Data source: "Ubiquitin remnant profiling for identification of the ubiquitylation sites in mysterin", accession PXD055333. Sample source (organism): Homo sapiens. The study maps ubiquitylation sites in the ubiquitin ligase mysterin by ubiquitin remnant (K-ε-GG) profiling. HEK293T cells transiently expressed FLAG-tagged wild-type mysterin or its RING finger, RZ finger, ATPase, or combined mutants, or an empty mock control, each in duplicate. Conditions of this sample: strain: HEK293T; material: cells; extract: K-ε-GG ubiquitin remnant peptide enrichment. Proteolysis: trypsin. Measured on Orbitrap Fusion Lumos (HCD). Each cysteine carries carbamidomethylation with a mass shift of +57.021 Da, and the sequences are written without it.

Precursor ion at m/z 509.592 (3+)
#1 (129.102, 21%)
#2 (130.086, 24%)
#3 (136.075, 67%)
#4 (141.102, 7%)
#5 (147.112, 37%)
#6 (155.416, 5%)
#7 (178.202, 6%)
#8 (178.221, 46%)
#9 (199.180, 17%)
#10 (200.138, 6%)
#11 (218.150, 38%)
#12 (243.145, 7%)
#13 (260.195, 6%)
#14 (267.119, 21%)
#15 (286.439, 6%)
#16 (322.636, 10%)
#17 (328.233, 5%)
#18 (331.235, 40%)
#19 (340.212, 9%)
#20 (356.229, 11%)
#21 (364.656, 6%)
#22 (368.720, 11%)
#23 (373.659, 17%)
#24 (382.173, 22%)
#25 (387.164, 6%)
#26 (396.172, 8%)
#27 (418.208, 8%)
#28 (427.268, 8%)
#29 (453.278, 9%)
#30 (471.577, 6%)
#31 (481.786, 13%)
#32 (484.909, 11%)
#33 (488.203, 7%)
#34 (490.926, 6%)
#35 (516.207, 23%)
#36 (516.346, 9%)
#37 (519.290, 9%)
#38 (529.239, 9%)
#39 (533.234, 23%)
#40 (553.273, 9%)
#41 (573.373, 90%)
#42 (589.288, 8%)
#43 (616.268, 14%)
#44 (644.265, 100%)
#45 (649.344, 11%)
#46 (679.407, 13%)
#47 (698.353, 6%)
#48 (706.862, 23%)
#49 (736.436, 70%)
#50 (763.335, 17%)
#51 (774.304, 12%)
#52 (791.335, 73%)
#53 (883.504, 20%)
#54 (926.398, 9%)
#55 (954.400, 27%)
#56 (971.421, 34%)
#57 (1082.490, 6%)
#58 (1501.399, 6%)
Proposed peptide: DDREQFYK(+114.04)IAK (prob. 0.99)
Modified residues: a diglycine remnant of ubiquitin on K8
Formula: C67H103N19O22
Calculated monoisotopic mass: 1525.7525 Da
Explained intensity: 67%
Cleavages seen: 8 of 10
Source protein: Ubiquitin-conjugating enzyme E2 G2 (UBE2G2, P60604)
Location: 146-156
Protein's organism: Homo sapiens
Observed mass: 1525.754 Da
Peak identities: b5 at 644.27 | y4 at 573.37 | b6 at 791.34 | y5 at 736.44 | immonium Y at 136.08 | y3 at 331.24 | y2 at 218.15 | y1 at 147.11 | b7 at 954.40 | y1-17 at 130.09 | b4 at 516.21 | y1-18 at 129.10 | y6 at 883.50 | a6 at 763.34 | a5 at 616.27 | b6-17 at 774.30 | internal K(+114.04)I at 356.23 | y5^2+ at 368.72 | b5^2+ at 322.64 | a7 at 926.40 | internal DREQ at 529.24 | internal YK(+114.04)I at 519.29 | internal K(+114.04)IA at 427.27 | b6^2+ at 396.17 | y2-18 at 200.14 | b3 at 387.16 | internal K(+114.04)I-28 at 328.23